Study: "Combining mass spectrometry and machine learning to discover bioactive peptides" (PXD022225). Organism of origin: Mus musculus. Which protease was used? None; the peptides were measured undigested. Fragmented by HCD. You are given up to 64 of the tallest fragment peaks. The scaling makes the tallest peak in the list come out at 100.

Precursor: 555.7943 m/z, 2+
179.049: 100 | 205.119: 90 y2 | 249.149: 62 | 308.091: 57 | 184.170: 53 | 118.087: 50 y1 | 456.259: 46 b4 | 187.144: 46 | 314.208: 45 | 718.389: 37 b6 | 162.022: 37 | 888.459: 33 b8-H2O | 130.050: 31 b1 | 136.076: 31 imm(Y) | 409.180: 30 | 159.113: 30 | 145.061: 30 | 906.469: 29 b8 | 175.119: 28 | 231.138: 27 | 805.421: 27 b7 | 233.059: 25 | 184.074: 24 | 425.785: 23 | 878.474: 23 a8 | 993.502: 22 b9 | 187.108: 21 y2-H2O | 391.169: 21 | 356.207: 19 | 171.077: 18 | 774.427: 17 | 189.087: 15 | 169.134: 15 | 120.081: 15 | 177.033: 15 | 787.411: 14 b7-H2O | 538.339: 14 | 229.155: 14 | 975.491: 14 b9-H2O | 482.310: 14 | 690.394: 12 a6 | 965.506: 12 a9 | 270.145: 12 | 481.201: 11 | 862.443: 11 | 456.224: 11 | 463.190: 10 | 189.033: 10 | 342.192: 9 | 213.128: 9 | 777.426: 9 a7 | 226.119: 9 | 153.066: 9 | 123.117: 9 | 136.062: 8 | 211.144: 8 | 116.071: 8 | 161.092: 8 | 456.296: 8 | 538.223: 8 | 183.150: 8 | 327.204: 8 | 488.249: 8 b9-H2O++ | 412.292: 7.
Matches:
#1 (+42.01)-SGLRVYSTSV (confidence 0.99)
Mass error: +2.1 ppm | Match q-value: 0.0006 | Protein's organism: Mus musculus | Measured neutral mass: 1109.574 Da